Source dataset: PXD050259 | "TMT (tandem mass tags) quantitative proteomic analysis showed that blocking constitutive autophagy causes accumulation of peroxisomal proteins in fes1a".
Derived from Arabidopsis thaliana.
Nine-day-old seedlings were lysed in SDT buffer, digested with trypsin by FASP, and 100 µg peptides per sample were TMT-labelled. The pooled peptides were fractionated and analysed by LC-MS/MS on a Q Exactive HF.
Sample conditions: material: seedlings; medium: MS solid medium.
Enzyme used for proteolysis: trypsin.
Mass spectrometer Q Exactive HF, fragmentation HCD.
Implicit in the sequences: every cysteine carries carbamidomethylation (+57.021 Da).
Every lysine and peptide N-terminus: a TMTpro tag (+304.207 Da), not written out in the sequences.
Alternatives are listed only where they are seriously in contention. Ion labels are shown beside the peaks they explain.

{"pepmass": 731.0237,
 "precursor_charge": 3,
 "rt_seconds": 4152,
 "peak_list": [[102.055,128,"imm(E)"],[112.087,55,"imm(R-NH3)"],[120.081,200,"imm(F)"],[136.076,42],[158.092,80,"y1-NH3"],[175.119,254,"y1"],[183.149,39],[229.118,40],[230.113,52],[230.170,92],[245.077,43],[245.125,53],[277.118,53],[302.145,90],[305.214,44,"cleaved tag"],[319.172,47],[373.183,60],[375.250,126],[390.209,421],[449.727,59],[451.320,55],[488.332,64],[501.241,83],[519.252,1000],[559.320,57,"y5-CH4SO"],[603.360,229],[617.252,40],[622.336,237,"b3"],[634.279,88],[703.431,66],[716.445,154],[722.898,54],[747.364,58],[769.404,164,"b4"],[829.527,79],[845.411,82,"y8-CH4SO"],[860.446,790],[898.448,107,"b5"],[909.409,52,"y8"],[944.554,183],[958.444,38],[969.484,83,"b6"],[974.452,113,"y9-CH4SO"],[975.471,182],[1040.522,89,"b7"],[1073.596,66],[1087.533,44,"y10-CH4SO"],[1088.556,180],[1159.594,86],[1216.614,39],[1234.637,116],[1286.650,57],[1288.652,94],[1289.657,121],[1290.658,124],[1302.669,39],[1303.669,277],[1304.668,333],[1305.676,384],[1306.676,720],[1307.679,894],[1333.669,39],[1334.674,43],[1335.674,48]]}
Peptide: TSEFEAAIENGDM(+15.99)TSLR
Estimated confidence: 90%
PTMs: oxidation on M13
Precursor mass error: +2.6 ppm
Share of listed intensity explained: 18%
Cleavages seen: 7 of 16
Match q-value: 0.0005
Precursor neutral mass: 2190.049 Da
Residues whose order the peaks leave open: T1-E3, I8-E9, N10-L16